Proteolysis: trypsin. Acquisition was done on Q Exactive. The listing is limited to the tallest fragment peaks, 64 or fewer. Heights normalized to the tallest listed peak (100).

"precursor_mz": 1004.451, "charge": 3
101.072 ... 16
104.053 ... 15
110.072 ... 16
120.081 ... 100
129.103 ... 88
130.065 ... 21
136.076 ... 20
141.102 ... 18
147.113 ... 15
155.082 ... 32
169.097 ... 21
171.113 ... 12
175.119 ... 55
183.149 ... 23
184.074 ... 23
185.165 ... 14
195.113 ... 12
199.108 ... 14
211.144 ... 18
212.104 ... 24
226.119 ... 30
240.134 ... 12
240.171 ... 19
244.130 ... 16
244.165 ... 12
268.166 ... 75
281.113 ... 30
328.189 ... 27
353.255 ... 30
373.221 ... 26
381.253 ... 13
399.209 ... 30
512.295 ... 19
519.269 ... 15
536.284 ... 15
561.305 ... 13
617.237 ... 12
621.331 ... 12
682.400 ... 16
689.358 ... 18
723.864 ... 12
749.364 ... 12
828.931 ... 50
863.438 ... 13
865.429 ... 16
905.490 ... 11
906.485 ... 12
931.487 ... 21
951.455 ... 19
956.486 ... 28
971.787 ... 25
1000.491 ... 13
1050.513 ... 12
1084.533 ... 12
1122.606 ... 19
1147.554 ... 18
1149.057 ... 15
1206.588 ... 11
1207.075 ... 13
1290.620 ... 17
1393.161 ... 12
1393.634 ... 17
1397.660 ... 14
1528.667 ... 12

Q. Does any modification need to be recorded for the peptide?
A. Yes, it bears phosphorylation on S10.

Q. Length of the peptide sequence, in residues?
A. 24 residues in total.

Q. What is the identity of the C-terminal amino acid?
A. Arginine, i.e. R.

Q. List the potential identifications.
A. KDEEDEQQWS(ph)PIRPAEQPTMPTYR [confident]

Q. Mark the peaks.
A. 175.119 [y1], 536.284 [y4], 865.429 [y7], 1290.620 [y11], 723.864 [y12²⁺], 828.931 [y14²⁺], 244.130 [b2], 617.237 [b5], 863.438 [y15-H3PO4²⁺], 956.486 [y16-H3PO4²⁺], 1084.533 [y18-H3PO4²⁺], 1149.057 [y19-H3PO4²⁺], 1206.588 [y20-H3PO4²⁺], 226.119 [b2-H2O], 971.787 [p-H3PO4³⁺], 101.072 [imm Q], 104.053 [imm M], 136.076 [imm Y]

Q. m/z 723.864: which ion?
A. The signal at m/z 723.864 is annotated y12²⁺: the last 12 residues (RPAEQPTMPTYR), charge 2+.